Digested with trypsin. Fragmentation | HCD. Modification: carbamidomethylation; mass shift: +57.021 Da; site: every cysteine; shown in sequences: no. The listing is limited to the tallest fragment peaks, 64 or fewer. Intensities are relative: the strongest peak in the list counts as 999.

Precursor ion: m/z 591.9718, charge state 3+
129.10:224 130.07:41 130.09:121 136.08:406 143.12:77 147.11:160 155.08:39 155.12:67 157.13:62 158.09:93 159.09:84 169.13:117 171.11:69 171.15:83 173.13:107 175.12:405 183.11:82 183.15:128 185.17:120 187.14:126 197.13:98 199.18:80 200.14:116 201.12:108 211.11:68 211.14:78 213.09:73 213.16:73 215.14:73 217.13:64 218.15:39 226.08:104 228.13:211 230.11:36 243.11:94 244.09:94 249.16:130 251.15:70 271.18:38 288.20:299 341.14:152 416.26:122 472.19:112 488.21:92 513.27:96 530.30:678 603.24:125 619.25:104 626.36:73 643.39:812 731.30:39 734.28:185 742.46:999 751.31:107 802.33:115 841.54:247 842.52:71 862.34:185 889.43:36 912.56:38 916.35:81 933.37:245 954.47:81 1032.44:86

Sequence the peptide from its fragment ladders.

The 3+ precursor at m/z 591.9718 corresponds to a neutral mass of 1772.894 Da.

We read the y series from the C-terminus, starting from water plus a proton (19.018):
y1 175.12: +156.10 = R
y2 288.20: +113.08 = L/I
y3 416.26: +128.06 = Q
y4 530.30: +114.04 = N
y5 643.39: +113.09 = L/I
y6 742.46: +99.07 = V
y7 841.54: +99.08 = V
y8 912.56: +71.02 = A
Whole peptide (MH+) minus the last y ion: 861.34 = a gap, not read here

b series, N-terminal end first, starting from the mass of a proton (1.007):
b 472.19: +471.18 = a gap, not read here
b 619.25: +147.06 = F
b 734.28: +115.03 = D
b 862.34: +128.06 = Q
b 933.37: +71.03 = A
b 1032.44: +99.07 = V

So far the sequence reads (471.18 Da)FDQAVVLNQLR, with masses in place of the unread parts. Each L may be isoleucine.

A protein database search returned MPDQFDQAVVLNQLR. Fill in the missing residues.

- MPDQ: calculated 471.179, observed 471.18
The whole peptide comes to 1772.888 Da, against 1772.894 measured.

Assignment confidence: 99%
Explained peaks: y6 at 742.46, y5 at 643.39, y4 at 530.30, y1 at 175.12, y2 at 288.20, y7 at 841.54, b8 at 933.37, internal-LN at 228.13, b6 at 734.28, b7 at 862.34, internal-PDQ at 341.14, internal-PDQFD at 603.24, y3 at 416.26, internal-VL-CO at 185.17, internal-LN-CO at 200.14, b4 at 472.19, b5 at 619.25, y4-NH3 at 513.27, internal-NQ at 243.11, internal-DQ at 244.09, y1-NH3 at 158.09, internal-PDQF at 488.21, b9 at 1032.44, b8-NH3 at 916.35, internal-AV-CO at 143.12, y5-NH3 at 626.36, internal-PD at 213.09, internal-VL at 213.16, internal-AV at 171.11, internal-PDQFDQ at 731.30, y8 at 912.56, y2-NH3 at 271.18